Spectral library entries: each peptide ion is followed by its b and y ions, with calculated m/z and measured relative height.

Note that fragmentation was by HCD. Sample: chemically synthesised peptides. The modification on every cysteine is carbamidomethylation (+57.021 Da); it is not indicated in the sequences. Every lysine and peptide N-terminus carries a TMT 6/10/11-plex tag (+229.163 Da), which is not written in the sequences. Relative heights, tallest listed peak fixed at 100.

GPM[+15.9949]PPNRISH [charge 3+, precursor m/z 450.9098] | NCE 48
156.077;28.0 <y1>, 243.109;6.0 <y2>, 287.192;100.0 <b1>
356.193;1.0 <y3>, 384.244;8.0 <b2>, 531.280;5.0 <b3>
626.337;3.0 <y5>, 723.390;10.0 <y6>, 820.442;4.0 <y7>

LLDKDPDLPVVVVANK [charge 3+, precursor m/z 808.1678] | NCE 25
343.254;2.0 <b1>, 376.276;5.0 <y1>, 456.338;1.0 <b2>
464.815;1.0 <b4 2+>, 490.319;14.0 <y2>, 522.329;100.0 <b5 2+>
527.845;5.0 <y8 2+>, 561.356;24.0 <y3>, 571.365;8.0 <b3>
628.369;68.0 <b7 2+>, 660.424;22.0 <y4>, 684.911;36.0 <b8 2+>
733.437;6.0 <b9 2+>, 759.493;18.0 <y5>, 782.971;26.0 <b10 2+>
832.505;36.0 <b11 2+>, 858.561;10.0 <y6>, 882.040;34.0 <b12 2+>
926.569;9.0 <y13 2+>, 931.574;18.0 <b13 2+>, 957.629;3.0 <y7>
967.092;9.0 <b14 2+>, 984.083;1.0 <y14 2+>, 1024.114;2.0 <b15 2+>
1040.625;3.0 <y15 2+>, 1043.650;3.0 <b5>, 1054.682;14.0 <y8>
1167.766;15.0 <y9>, 1255.730;2.0 <b7>, 1368.814;4.0 <b8>
1379.846;20.0 <y11>

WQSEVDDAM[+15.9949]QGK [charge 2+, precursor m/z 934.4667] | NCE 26
376.276;94.0 <y1>, 416.250;63.0 <b1>, 433.297;31.0 <y2>
544.308;48.0 <b2>, 561.356;26.0 <y3>, 631.340;20.0 <b3>
708.391;16.0 <y4>, 760.383;43.0 <b4>, 779.428;73.0 <y5>
859.451;66.0 <b5>, 894.455;73.0 <y6>, 974.478;94.0 <b6>
1009.482;22.0 <y7>, 1089.505;100.0 <b7>, 1108.551;22.0 <y8>
1160.542;16.0 <b8>, 1237.593;7.0 <y9>, 1307.578;9.0 <b9>
1324.625;23.0 <y10>, 1435.636;12.0 <b10>, 1452.684;17.0 <y11>
1492.658;12.0 <b11>

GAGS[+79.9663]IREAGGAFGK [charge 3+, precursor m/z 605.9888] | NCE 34
120.081;4.0 <F immonium>, 287.192;3.0 <b1>, 290.686;3.0 <y3 2+>
358.229;3.0 <b2>, 376.276;5.0 <y1>, 415.250;2.0 <b3>
426.221;12.0 <b6 2+>, 433.297;15.0 <y2>, 490.742;9.0 <b7 2+>
526.260;7.0 <b8 2+>, 554.771;3.0 <b9 2+>, 561.317;19.0 <y9 2+>
580.366;17.0 <y3>, 583.282;2.0 <b10 2+>, 617.859;100.0 <y10 2+>
651.403;4.0 <y4>, 692.335;3.0 <b12 2+>, 708.424;4.0 <y5>
765.446;9.0 <y6>, 836.483;7.0 <y7>, 965.525;7.0 <y8>

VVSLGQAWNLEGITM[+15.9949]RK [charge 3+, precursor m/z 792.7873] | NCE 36
329.239;90.9 <b1>, 376.276;36.4 <y1>, 428.307;54.5 <b2>
475.786;27.3 <y6 2+>, 515.339;45.5 <b3>, 628.423;45.5 <b4>
685.445;27.3 <b5>, 813.503;63.6 <b6>, 874.969;9.1 <y13 2+>
884.540;90.9 <b7>, 931.511;9.1 <y14 2+>, 950.565;9.1 <y6>
975.027;18.2 <y15 2+>, 1024.562;18.2 <y16 2+>, 1070.620;27.3 <b8>
1079.608;100.0 <y7>, 1184.662;18.2 <b9>, 1426.789;18.2 <b11>

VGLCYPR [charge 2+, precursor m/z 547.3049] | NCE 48
175.119;46.9 <y1>, 272.172;45.7 <y2>, 329.239;37.0 <b1>
386.260;100.0 <b2>, 435.235;8.6 <y3>, 499.344;83.9 <b3>
595.266;6.2 <y4>, 659.375;27.1 <b4>, 708.350;2.5 <y5>
765.371;11.1 <y6>

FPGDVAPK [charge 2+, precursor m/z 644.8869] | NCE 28
376.276;4.0 <y1>, 377.239;100.0 <b1>, 456.771;9.0 <y7 2+>
473.328;58.0 <y2>, 531.313;2.0 <b3>, 544.366;15.0 <y3>
643.434;35.0 <y4>, 646.340;37.0 <b4>, 745.408;7.0 <b5>
758.461;2.0 <y5>, 815.482;2.0 <y6>, 816.445;13.0 <b6>
912.535;51.0 <y7>

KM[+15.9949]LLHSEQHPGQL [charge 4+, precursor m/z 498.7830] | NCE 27
132.102;19.8 <y1>, 260.160;11.1 <y2>, 366.568;12.3 <b5 3+>
395.579;14.8 <b6 3+>, 414.235;74.1 <y4>, 424.277;7.4 <b3 2+>
448.217;4.9 <y8 2+>, 480.819;19.8 <b4 2+>, 481.279;16.1 <b8 3+>
526.966;100.0 <b9 3+>, 578.324;38.3 <b11 3+>, 621.010;43.2 <b12 3+>
657.386;17.3 <b7 2+>, 721.416;55.6 <b8 2+>, 789.945;8.6 <b9 2+>
895.427;13.6 <y8>

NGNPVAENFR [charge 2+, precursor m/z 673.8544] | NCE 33
175.119;80.0 <y1>, 322.187;8.0 <y2>, 344.213;36.0 <b1>
401.235;16.0 <b2>, 436.230;43.0 <y3>, 515.278;100.0 <b3>
565.273;7.0 <y4>, 612.330;10.0 <b4>, 636.310;20.0 <y5>
711.399;44.0 <b5>, 735.378;4.0 <y6>, 782.436;30.0 <b6>
832.431;50.0 <y7>, 911.478;36.0 <b7>, 946.474;12.0 <y8>
1003.496;30.0 <y9>, 1025.521;16.0 <b8>, 1172.590;11.0 <b9>

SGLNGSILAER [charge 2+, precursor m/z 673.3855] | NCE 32
175.119;100.0 <y1>, 304.162;5.0 <y2>, 317.202;23.0 <b1>
374.224;13.0 <b2>, 375.199;7.0 <y3>, 430.235;5.0 <y8 2+>
487.308;15.0 <b3>, 488.283;7.0 <y4>, 601.351;16.0 <b4>
658.372;21.0 <b5>, 688.399;4.0 <y6>, 745.420;57.0 <y7>
858.488;51.0 <b7>, 859.463;29.0 <y8>, 971.572;29.0 <b8>
972.547;15.0 <y9>, 1029.569;22.0 <y10>, 1042.609;20.0 <b9>
1171.652;33.0 <b10>

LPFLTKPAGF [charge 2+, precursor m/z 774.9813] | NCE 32
343.254;100.0 <b1>, 391.198;10.0 <y4>, 440.307;2.0 <b2>
579.886;33.0 <b6 2+>, 587.375;5.0 <b3>, 603.858;13.0 <y9 2+>
628.413;2.0 <b7 2+>, 663.931;13.0 <b8 2+>, 692.442;8.0 <b9 2+>
700.460;8.0 <b4>, 748.456;12.0 <y5>, 801.507;5.0 <b5>
849.503;15.0 <y6>, 962.587;8.0 <y7>, 1109.656;4.0 <y8>
1158.765;3.0 <b6>, 1206.708;95.0 <y9>

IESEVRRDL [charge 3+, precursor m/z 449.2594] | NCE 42
132.102;6.0 <y1>, 247.129;3.0 <y2>, 329.703;32.0 <y5 2+>
343.254;100.0 <b1>, 403.230;16.0 <y3>, 437.741;6.0 <y7 2+>
472.297;97.0 <b2>, 502.262;16.0 <y8 2+>, 550.325;2.0 <b7 2+>
559.331;54.0 <y4>, 688.371;35.0 <b4>, 787.442;4.0 <y6>

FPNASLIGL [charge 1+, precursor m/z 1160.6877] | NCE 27
377.239;55.0 <b1>, 474.291;3.0 <b2>, 588.334;11.0 <b3>
659.371;25.0 <b4>, 746.403;33.0 <b5>, 784.456;54.0 <y8>
859.488;72.0 <b6>, 972.572;100.0 <b7>, 1029.593;22.0 <b8>

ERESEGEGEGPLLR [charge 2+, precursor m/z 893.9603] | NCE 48
175.119;100.0 <y1>, 288.203;12.0 <y2>, 359.213;30.0 <b1>
515.314;9.0 <b2>, 523.751;17.0 <b7 2+>, 552.262;15.0 <b8 2+>
555.361;41.0 <y5>, 616.783;18.0 <b9 2+>, 644.357;3.0 <b3>
645.294;18.0 <b10 2+>, 693.820;5.0 <b11 2+>, 741.425;17.0 <y7>
860.431;7.0 <b5>, 917.453;3.0 <b6>, 927.489;10.0 <y9>
1046.495;6.0 <b7>, 1103.517;4.0 <b8>, 1232.559;6.0 <b9>
1289.581;6.0 <b10>